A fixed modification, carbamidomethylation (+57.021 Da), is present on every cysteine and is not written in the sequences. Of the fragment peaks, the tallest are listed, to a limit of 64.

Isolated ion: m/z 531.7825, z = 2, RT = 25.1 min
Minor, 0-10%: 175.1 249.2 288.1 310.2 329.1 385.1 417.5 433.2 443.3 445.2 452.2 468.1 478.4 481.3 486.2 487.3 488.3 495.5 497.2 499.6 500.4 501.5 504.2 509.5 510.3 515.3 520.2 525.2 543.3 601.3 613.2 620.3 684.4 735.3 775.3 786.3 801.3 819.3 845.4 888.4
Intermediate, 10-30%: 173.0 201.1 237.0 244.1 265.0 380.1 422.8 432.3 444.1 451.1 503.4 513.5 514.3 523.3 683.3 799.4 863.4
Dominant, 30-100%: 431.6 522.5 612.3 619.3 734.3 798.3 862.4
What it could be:
1) TVQDPAYLR (confident, 99%)
Modifications: none; Matched intensity: 59%; Bond coverage: 7 of 8; Measured neutral mass: 1061.550 Da
Peaks accounted for:
ion	m/z
y7	862.4
y7++	431.6
p-H2O++	522.5
y6	734.3
y5	619.3
b6	612.3
y7-H2O++	422.8
y7 M+1	863.4
b2	201.1
a2	173.0
y3	451.1
b4	444.1
b3	329.1
y2	288.1
y6 M+1	735.3
y5 M+1	620.3
y8++	481.3
b6 M+1	613.2
b4 M+1	445.2
b7	775.3
y7-NH3	845.4
b8	888.4
y3 M+1	452.2
y5-H2O	601.3
y1	175.1
y5++	310.2

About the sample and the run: The sample: run type: standard; material: synthetic tryptic peptide pool. Instrument: Orbitrap Fusion ETD, CID. Low-resolution MS/MS; allow 0.5 m/z on fragment masses. These are synthetic peptides, not a digest.